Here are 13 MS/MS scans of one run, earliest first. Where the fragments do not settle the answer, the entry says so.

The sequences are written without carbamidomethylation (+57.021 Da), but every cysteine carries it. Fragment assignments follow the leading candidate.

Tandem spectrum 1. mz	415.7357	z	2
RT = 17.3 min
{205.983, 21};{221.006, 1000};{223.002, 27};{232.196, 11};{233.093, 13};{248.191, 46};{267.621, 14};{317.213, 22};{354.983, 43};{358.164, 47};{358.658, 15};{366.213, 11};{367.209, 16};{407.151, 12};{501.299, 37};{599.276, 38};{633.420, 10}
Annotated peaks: 248.191 -> y2; 599.276 -> y5; 232.196 -> b2; 317.213 -> y3-H2O; 501.299 -> y5-H3PO4; 633.420 -> y6-H3PO4
Candidate: VK(+4.03)S(+79.97)PSPK(+4.03)
Estimated confidence: 0.70
Close rivals: VK(+4.03)SPS(+79.97)PK(+4.03) (confidence 0.20)

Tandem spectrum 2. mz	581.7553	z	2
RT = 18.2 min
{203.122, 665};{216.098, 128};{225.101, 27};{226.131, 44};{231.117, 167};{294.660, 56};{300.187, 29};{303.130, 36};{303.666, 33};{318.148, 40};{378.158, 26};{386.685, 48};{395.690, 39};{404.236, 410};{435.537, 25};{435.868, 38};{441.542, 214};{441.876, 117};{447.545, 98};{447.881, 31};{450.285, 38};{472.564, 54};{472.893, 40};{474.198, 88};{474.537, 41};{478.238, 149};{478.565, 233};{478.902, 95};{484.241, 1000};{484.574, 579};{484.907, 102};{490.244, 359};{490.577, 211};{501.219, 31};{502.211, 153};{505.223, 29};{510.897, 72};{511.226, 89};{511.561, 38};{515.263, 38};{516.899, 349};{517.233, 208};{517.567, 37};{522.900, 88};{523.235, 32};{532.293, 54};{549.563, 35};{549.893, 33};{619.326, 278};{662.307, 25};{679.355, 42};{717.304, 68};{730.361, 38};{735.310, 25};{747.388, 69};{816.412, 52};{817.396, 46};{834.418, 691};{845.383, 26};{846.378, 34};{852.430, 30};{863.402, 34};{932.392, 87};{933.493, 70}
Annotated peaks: 502.211 -> y4; 717.304 -> y6; 932.392 -> y8; 231.117 -> b2; 318.148 -> b3; 404.236 -> y4-H3PO4; 532.293 -> y5-H3PO4; 619.326 -> y6-H3PO4; 747.388 -> y7-H3PO4; 834.418 -> y8-H3PO4; 933.493 -> y9-H3PO4; 203.122 -> a2; 303.130 -> internal SQS
Candidate: MVSQSQPGS(+79.97)R(+6.02)
Estimated confidence: 0.99
Close rivals: none

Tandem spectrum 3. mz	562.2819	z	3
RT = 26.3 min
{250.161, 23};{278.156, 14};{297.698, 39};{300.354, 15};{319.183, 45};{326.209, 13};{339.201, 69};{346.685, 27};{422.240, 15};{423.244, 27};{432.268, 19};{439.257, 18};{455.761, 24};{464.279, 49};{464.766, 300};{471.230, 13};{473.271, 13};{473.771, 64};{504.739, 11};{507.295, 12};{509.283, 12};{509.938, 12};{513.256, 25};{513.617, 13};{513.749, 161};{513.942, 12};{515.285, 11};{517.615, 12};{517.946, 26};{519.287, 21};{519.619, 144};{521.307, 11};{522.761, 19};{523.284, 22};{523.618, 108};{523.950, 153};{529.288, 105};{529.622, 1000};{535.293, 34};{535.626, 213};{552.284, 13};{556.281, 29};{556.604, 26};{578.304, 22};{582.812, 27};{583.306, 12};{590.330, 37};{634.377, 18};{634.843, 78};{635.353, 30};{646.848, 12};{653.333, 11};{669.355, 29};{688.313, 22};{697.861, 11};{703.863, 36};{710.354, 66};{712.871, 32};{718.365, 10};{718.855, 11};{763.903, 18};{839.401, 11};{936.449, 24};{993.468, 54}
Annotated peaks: 423.244 -> y3; 552.284 -> y4; 653.333 -> y5; 710.354 -> y6; 839.401 -> y7; 936.449 -> y8; 993.468 -> y9; 578.304 -> y10++; 634.843 -> y11++; 250.161 -> b2; 346.685 -> b5++; 278.156 -> y2-NH3; 669.355 -> y12-H3PO4++; 712.871 -> y13-H3PO4++; 319.183 -> b3-H3PO4; 432.268 -> b4-H3PO4; 297.698 -> b5-H3PO4++; 326.209 -> b6-H3PO4++; 439.257 -> b8-H3PO4++; 582.812 -> b11-H3PO4++; 646.848 -> b12-H3PO4++; 703.863 -> b13-H3PO4++; 529.622 -> precursor-H3PO4+++; 556.281 -> precursor-H2O+++; 556.604 -> precursor-NH3+++
Candidate: R(+6.02)SS(+79.97)IR(+6.02)GPEGTEQNR(+6.02)
Estimated confidence: 0.98
Close rivals: none

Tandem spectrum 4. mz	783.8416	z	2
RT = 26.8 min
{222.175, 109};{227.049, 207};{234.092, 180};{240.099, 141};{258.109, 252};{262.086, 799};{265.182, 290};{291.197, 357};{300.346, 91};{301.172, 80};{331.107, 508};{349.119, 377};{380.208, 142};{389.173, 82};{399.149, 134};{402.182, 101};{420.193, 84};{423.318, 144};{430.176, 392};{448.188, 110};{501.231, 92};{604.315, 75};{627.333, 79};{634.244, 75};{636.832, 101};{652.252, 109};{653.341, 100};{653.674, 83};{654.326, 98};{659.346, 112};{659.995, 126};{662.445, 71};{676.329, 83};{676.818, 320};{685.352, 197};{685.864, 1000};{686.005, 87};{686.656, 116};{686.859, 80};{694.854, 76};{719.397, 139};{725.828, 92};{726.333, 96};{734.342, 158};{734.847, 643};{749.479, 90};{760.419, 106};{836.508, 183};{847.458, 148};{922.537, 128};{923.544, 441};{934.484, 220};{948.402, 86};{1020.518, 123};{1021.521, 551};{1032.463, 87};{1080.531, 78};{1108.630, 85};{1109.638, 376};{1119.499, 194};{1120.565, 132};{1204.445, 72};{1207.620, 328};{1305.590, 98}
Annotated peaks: 222.175 -> y2; 389.173 -> y3; 1032.463 -> y9; 1119.499 -> y10; 1305.590 -> y12; 262.086 -> b2; 349.119 -> b3; 448.188 -> b4; 291.197 -> y3-H3PO4; 423.318 -> y4-H3PO4; 760.419 -> y7-H3PO4; 847.458 -> y8-H3PO4; 934.484 -> y9-H3PO4; 1021.521 -> y10-H3PO4; 1207.620 -> y12-H3PO4; 604.315 -> y12-H3PO4++; 331.107 -> b3-H2O; 430.176 -> b4-H2O; 948.402 -> b10-H3PO4; 1080.531 -> b11-H3PO4; 234.092 -> a2; 420.193 -> a4; 734.847 -> precursor-H3PO4++
Candidate: TCSVSSSGS(+79.97)IK(+4.03)S(+79.97)AK(+4.03)
Estimated confidence: 0.50
Close rivals: TCSVSSS(+79.97)GSIK(+4.03)S(+79.97)AK(+4.03) (confidence 0.35); TCSVSS(+79.97)SGSIK(+4.03)S(+79.97)AK(+4.03) (confidence 0.10)

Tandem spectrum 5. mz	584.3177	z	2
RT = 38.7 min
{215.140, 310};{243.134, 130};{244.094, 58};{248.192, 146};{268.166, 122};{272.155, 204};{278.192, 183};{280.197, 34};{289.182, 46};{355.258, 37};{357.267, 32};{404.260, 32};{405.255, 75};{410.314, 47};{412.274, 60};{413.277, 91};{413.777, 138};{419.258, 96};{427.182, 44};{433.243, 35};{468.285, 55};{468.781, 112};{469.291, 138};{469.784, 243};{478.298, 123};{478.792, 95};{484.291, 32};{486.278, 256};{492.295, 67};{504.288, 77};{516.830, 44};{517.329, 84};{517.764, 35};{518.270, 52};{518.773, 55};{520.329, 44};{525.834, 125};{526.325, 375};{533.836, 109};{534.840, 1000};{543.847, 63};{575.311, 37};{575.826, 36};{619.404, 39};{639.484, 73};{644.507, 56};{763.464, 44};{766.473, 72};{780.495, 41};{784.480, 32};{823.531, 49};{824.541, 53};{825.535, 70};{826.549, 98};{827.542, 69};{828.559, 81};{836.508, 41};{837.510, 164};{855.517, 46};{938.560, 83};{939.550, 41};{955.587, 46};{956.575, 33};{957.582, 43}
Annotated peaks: 215.140 -> b2; 433.243 -> b4; 763.464 -> b7; 784.480 -> y7-H3PO4; 855.517 -> y8-H3PO4; 956.575 -> y9-H3PO4; 478.792 -> y9-H3PO4++; 518.773 -> y9-H2O++; 268.166 -> b3-H2O; 575.311 -> precursor-H2O++
Candidate: LTAFK(+4.03)PTSS(+79.97)K(+4.03)
Estimated confidence: 0.45
Close rivals: LTAFK(+4.03)PTS(+79.97)SK(+4.03) (confidence 0.20)

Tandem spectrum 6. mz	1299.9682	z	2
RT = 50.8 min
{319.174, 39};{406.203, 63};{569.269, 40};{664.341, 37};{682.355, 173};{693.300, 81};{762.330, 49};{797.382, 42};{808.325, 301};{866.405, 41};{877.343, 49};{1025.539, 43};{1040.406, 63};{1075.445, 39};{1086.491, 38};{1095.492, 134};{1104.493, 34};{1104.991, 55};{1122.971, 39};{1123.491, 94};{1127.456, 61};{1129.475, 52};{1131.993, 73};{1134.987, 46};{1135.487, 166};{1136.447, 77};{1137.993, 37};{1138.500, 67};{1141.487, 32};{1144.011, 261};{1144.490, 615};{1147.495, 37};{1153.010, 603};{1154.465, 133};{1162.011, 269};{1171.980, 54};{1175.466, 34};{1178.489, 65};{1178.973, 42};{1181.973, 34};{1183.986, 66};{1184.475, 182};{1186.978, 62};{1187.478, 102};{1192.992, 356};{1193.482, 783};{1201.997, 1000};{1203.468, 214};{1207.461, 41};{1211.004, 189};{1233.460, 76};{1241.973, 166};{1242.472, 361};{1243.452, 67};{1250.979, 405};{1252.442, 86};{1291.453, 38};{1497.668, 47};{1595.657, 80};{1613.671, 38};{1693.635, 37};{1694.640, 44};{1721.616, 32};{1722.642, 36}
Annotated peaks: 319.174 -> y3; 406.203 -> y4; 569.269 -> y5; 682.355 -> y6; 797.382 -> y7; 693.300 -> b7; 808.325 -> b8; 664.341 -> y6-H2O; 866.405 -> y8-H3PO4; 1693.635 -> y14-H3PO4; 877.343 -> b9-H3PO4; 1040.406 -> b10-H3PO4; 1250.979 -> precursor-H3PO4++; 1291.453 -> precursor-NH3++; 1694.640 -> y14-H3PO4 13C
Candidate: DGYGGSRDS(+79.97)YSS(+79.97)SRS(+79.97)DLYSSGR
Estimated confidence: 0.35
Close rivals: DGYGGSRDS(+79.97)YSSS(+79.97)RS(+79.97)DLYSSGR (confidence 0.35); DGYGGSRDS(+79.97)YS(+79.97)SSRS(+79.97)DLYSSGR (confidence 0.20)

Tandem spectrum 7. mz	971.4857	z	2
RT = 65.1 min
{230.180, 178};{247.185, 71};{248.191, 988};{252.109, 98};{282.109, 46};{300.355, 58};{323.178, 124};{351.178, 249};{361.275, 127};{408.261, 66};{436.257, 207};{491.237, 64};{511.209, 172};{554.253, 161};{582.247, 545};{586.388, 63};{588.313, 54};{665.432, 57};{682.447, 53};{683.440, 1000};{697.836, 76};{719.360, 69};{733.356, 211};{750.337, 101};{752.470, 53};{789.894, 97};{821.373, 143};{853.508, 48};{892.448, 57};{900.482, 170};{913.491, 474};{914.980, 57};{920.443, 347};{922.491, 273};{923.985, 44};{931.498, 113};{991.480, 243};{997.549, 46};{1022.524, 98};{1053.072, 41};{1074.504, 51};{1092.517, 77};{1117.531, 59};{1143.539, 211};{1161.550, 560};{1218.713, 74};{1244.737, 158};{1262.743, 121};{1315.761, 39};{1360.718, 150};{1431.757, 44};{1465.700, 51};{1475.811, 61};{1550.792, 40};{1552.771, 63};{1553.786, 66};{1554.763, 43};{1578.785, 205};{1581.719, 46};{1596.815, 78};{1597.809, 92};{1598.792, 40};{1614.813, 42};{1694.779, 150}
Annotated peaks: 248.191 -> y2; 361.275 -> y3; 586.388 -> y6; 683.440 -> y7; 1022.524 -> y10; 1360.718 -> y14; 1431.757 -> y15; 252.109 -> b3; 351.178 -> b4; 511.209 -> b5; 582.247 -> b6; 750.337 -> b8; 821.373 -> b9; 920.443 -> b10; 991.480 -> b11; 1694.779 -> b18; 230.180 -> y2-H2O; 853.508 -> y9-H3PO4; 1262.743 -> y14-H3PO4; 1161.550 -> b13-H3PO4; 554.253 -> a6; 892.448 -> a10; 922.491 -> precursor-H3PO4++; 436.257 -> internal PPGAI
Candidate: HGGVCAPAAVATS(+79.97)PPGAIPK(+4.03)
Estimated confidence: 0.99
Close rivals: none

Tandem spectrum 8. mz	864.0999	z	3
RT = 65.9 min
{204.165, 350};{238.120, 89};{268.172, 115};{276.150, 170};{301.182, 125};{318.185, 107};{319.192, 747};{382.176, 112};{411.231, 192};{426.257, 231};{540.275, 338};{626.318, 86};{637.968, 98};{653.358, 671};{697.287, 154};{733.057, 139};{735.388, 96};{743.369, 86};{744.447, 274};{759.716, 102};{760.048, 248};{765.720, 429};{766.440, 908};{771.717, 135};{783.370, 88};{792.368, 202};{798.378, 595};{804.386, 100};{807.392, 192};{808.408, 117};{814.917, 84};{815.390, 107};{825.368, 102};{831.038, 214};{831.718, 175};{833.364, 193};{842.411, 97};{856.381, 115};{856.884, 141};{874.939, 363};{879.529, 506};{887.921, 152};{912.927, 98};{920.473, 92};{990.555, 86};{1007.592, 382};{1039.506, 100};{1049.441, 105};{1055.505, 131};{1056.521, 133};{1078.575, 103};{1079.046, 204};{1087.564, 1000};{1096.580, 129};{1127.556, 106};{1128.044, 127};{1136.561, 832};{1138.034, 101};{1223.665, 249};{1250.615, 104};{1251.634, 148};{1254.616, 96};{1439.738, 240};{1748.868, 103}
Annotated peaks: 411.231 -> y3; 540.275 -> y4; 653.358 -> y5; 766.440 -> y6; 879.529 -> y7; 1007.592 -> y8; 1223.665 -> y10; 1439.738 -> y12; 1748.868 -> y15; 874.939 -> y15++; 1039.506 -> y17++; 1136.561 -> y19++; 204.165 -> b2; 319.192 -> b3; 842.411 -> b7; 856.381 -> b15++; 912.927 -> b16++; 990.555 -> y8-NH3; 1087.564 -> y19-H3PO4++; 1127.556 -> y19-H2O++; 1128.044 -> y19-NH3++; 301.182 -> b3-H2O; 744.447 -> b7-H3PO4; 743.369 -> b14-H3PO4++; 807.392 -> b15-H3PO4++; 920.473 -> b17-H3PO4++; 856.884 -> b15++ 13C
Candidate: AK(+4.03)DPPR(+6.02)S(+79.97)PPDSESEQLLLETER(+6.02)
Estimated confidence: 0.99
Close rivals: none

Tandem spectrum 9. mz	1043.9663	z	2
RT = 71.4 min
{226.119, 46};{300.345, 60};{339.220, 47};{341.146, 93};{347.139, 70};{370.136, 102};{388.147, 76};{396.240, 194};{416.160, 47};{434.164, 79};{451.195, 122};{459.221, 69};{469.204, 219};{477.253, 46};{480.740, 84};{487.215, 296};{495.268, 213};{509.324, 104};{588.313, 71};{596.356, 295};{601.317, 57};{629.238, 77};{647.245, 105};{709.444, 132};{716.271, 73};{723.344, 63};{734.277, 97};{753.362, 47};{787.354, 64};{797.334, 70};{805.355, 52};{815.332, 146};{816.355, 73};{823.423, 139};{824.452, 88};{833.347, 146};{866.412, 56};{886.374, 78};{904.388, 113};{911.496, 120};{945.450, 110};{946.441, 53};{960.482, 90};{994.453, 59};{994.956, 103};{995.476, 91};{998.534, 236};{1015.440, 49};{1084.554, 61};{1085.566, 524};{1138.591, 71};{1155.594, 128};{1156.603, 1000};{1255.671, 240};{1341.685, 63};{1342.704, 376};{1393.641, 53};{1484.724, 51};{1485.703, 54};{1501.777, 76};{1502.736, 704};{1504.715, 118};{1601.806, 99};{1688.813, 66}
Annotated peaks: 339.220 -> y3; 396.240 -> y4; 509.324 -> y5; 596.356 -> y6; 709.444 -> y7; 911.496 -> y9; 998.534 -> y10; 1085.566 -> y11; 1156.603 -> y12; 1255.671 -> y13; 1342.704 -> y14; 1502.736 -> y15; 1601.806 -> y16; 1138.591 -> y12-H2O; 1484.724 -> y15-H2O; 1485.703 -> y15-NH3; 388.147 -> b5-H3PO4; 487.215 -> b6-H3PO4; 647.245 -> b7-H3PO4; 734.277 -> b8-H3PO4; 833.347 -> b9-H3PO4; 904.388 -> b10-H3PO4; 347.139 -> internal SVC
Candidate: GSSS(+79.97)SVCSVASSSDISLGSTK(+4.03)
Estimated confidence: 0.35
Close rivals: GSS(+79.97)SSVCSVASSSDISLGSTK(+4.03) (confidence 0.30); GS(+79.97)SSSVCSVASSSDISLGSTK(+4.03) (confidence 0.15); GSSSS(+79.97)VCSVASSSDISLGSTK(+4.03) (confidence 0.10)

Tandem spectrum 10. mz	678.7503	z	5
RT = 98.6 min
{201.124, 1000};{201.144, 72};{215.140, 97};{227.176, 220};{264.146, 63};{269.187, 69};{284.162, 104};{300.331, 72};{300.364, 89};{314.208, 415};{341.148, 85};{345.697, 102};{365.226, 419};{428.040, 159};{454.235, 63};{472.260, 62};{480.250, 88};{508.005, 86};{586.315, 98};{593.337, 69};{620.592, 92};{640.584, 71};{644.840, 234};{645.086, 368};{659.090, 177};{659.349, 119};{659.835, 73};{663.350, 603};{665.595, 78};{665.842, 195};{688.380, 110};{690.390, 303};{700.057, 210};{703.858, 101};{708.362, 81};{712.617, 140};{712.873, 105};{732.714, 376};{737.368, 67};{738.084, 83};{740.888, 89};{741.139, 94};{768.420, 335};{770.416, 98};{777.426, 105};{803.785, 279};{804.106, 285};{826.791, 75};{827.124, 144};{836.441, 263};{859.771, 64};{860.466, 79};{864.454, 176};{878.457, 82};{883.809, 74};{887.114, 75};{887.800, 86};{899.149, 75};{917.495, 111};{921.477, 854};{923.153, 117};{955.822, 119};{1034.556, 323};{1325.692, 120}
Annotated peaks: 365.226 -> y3; 480.250 -> y4; 593.337 -> y5; 690.390 -> y6; 345.697 -> y6++; 777.426 -> y7; 864.454 -> y8; 921.477 -> y9; 1034.556 -> y10; 586.315 -> y11++; 1325.692 -> y13; 663.350 -> y13++; 768.420 -> y15++; 732.714 -> y20+++; 836.441 -> y23+++; 201.124 -> b2; 314.208 -> b3; 215.140 -> internal LT; 227.176 -> internal LI
Candidate: SLILTSTS(+79.97)PTLPR(+6.02)PHS(+79.97)PLPGHLGSSPLDSPR(+6.02)
Estimated confidence: 0.40
Close rivals: SLILTS(+79.97)TSPTLPR(+6.02)PHS(+79.97)PLPGHLGSSPLDSPR(+6.02) (confidence 0.10); SLILTS(+79.97)TS(+79.97)PTLPR(+6.02)PHSPLPGHLGSSPLDSPR(+6.02) (confidence 0.10); SLILTST(+79.97)SPTLPR(+6.02)PHS(+79.97)PLPGHLGSSPLDSPR(+6.02) (confidence 0.05)

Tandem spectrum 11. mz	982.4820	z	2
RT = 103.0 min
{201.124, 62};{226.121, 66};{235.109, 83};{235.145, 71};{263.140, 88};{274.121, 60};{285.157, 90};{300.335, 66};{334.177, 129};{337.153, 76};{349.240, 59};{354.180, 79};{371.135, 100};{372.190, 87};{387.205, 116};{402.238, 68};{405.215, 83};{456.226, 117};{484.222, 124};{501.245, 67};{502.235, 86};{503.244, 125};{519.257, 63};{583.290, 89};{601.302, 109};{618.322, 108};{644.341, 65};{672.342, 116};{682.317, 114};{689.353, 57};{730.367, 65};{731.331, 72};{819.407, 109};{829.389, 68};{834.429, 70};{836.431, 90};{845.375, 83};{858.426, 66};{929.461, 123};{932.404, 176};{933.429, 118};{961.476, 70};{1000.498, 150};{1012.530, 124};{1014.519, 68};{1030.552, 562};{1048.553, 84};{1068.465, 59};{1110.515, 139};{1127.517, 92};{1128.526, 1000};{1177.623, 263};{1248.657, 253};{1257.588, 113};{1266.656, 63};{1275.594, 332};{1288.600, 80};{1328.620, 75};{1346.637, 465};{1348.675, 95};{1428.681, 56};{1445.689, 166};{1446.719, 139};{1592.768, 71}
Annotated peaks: 349.240 -> y3; 731.331 -> y6; 845.375 -> y7; 932.404 -> y8; 1128.526 -> y10; 1275.594 -> y11; 1346.637 -> y12; 1445.689 -> y13; 1592.768 -> y14; 285.157 -> b3; 372.190 -> b4; 519.257 -> b5; 618.322 -> b6; 689.353 -> b7; 836.431 -> b8; 834.429 -> y8-H3PO4; 1030.552 -> y10-H3PO4; 1110.515 -> y10-H2O; 1177.623 -> y11-H3PO4; 1257.588 -> y11-H2O; 1248.657 -> y12-H3PO4; 1328.620 -> y12-H2O; 1428.681 -> y13-NH3; 354.180 -> b4-H2O; 501.245 -> b5-H2O; 502.235 -> b5-NH3; 601.302 -> b6-NH3; 672.342 -> b7-NH3; 819.407 -> b8-NH3; 201.124 -> internal IS; 235.109 -> internal SF; 334.177 -> internal SFV; 405.215 -> internal SFVA
Candidate: GNISFVAFPVSNTNS(+79.97)PTK(+4.03)
Estimated confidence: 0.90
Close rivals: GNISFVAFPVSNT(+79.97)NSPTK(+4.03) (confidence 0.05)

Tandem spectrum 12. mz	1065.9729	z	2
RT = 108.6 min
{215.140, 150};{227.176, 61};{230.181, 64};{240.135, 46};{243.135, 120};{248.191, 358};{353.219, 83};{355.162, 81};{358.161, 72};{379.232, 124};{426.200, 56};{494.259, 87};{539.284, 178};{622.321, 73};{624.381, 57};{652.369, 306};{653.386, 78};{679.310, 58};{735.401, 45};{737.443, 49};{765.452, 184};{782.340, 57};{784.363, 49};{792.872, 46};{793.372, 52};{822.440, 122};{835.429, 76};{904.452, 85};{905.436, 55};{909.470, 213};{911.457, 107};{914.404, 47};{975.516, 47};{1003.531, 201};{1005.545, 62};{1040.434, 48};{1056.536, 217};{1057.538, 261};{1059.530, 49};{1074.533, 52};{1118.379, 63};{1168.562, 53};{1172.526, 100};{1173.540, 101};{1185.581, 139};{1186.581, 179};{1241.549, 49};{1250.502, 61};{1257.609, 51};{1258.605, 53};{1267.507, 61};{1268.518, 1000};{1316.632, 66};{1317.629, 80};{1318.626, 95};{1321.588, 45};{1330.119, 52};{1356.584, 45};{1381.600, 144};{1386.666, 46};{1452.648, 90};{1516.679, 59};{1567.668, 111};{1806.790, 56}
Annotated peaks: 782.340 -> y6; 1040.434 -> y8; 1268.518 -> y10; 1381.600 -> y11; 1452.648 -> y12; 1567.668 -> y13; 227.176 -> b2; 679.310 -> b6; 1250.502 -> y10-H2O; 1806.790 -> y16-H3PO4; 353.219 -> b4-H3PO4; 652.369 -> b7-H3PO4; 765.452 -> b8-H3PO4
Candidate: ILGS(+79.97)LDALPMEEEEEEDK(+4.03)
Estimated confidence: 0.90
Close rivals: none

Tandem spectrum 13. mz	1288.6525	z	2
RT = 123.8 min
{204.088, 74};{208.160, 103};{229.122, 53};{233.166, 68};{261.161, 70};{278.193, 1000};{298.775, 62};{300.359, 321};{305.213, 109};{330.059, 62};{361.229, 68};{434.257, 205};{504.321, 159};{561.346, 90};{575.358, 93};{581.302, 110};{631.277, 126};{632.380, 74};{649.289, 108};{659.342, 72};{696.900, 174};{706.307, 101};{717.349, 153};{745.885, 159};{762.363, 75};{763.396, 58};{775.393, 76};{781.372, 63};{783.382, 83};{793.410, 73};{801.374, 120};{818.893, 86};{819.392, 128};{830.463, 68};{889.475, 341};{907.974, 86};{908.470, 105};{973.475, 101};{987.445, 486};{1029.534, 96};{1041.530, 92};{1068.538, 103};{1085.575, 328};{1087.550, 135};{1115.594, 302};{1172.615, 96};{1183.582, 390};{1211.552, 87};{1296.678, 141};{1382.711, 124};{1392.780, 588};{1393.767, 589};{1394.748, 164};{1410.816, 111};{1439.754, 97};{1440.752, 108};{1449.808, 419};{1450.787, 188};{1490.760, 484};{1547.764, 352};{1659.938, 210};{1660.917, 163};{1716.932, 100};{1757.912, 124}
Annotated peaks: 278.193 -> y2; 987.445 -> y8; 745.885 -> y13++; 1547.764 -> y14; 907.974 -> y17++; 649.289 -> b6; 762.363 -> b7; 819.392 -> b8; 1029.534 -> b10; 1183.582 -> b12; 1490.760 -> b15; 1757.912 -> b18; 261.161 -> y2-NH3; 361.229 -> y3-H3PO4; 561.346 -> y5-H3PO4; 889.475 -> y8-H3PO4; 1085.575 -> y10-H3PO4; 1392.780 -> y13-H3PO4; 696.900 -> y13-H3PO4++; 1449.808 -> y14-H3PO4; 1659.938 -> y16-H3PO4; 830.463 -> y16-H3PO4++; 1716.932 -> y17-H3PO4; 631.277 -> b6-H2O; 801.374 -> b8-H2O; 1068.538 -> b11-H2O; 504.321 -> internal PPLPV; 575.358 -> internal PLGPPL; 908.470 -> y17++ 13C
Candidate: LAFSDDLGPLGPPLPVPACSLT(+79.97)PR(+6.02)
Estimated confidence: 0.95
Close rivals: none

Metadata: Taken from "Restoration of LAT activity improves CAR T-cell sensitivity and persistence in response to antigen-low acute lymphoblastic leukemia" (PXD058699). Organism of origin: Homo sapiens. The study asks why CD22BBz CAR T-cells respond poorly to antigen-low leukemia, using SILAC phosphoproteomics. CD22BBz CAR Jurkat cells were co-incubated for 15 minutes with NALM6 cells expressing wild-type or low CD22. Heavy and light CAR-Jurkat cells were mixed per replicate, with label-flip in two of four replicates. Sample conditions: strain: Jurkat (CD22BBz CAR clone) co-incubated with NALM6; material: cells; time: 15 min co-incubation; extract: phosphopeptides (TiO2 and Fe-NTA enrichment); fraction: high pH fraction 11. Proteins were subjected to digestion with trypsin. The spectra come from Q Exactive HF-X, and fragmentation was by HCD.